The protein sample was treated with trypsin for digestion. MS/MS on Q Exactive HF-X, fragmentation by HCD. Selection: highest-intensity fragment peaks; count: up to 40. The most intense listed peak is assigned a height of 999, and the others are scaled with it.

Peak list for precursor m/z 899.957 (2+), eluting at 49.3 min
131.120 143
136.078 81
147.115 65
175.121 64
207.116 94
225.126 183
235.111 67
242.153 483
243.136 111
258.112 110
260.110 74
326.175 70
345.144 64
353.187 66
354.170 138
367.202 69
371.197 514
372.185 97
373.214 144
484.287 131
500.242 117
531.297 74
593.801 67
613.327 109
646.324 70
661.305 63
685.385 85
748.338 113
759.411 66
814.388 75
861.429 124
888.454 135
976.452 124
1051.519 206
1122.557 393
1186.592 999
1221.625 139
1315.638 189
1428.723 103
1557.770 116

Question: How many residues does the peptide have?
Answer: The peptide is 15 residues long.

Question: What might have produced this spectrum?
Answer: LQELEPIDLSC[Carbamidomethyl]QPEK (prob. 99%)

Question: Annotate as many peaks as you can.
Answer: 147.115 y1, 225.126 b2-17, 242.153 b2, 243.136 internal-EL, 258.112 internal-QE, 326.175 internal-PID, 353.187 b3-18, 354.170 b3-17, 371.197 b3, 373.214 y3, 484.287 b4, 500.242 internal-QELE, 593.801 y10^2, 613.327 b5, 661.305 y5, 748.338 y6, 861.429 y7, 976.452 y8, 1186.592 y10, 1315.638 y11, 1428.723 y12, 1557.770 y13